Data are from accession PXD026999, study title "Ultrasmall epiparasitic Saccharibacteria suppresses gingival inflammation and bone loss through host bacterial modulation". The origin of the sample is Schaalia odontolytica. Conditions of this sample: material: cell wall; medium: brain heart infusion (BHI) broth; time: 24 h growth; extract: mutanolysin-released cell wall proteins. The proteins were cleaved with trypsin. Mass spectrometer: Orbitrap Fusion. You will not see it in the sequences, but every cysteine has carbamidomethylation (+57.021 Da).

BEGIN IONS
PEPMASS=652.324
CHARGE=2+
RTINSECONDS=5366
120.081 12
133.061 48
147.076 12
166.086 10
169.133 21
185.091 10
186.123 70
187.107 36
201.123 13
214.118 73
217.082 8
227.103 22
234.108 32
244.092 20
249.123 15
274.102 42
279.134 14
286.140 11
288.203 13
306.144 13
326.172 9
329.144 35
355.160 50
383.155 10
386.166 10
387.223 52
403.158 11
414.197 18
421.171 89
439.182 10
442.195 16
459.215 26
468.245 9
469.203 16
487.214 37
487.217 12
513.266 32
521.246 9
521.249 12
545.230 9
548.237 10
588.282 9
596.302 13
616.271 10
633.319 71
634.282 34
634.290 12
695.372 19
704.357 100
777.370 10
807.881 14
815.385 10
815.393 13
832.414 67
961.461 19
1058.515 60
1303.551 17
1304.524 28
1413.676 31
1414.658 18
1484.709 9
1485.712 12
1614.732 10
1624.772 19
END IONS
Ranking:
- VGAEGVVTVEETN, probability 85%
Formula: C54H90N14O23
Intensity explained: 14%
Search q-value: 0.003
Measured neutral mass: 1302.633 Da
Peptide ends: one end was not made by the enzyme
Fragment matches: 133.06 -> y1, 234.11 -> y2, 414.20 -> b5, 513.27 -> b6, 217.08 -> y2-NH3, 1058.52 -> y10-H2O, 695.37 -> b8-H2O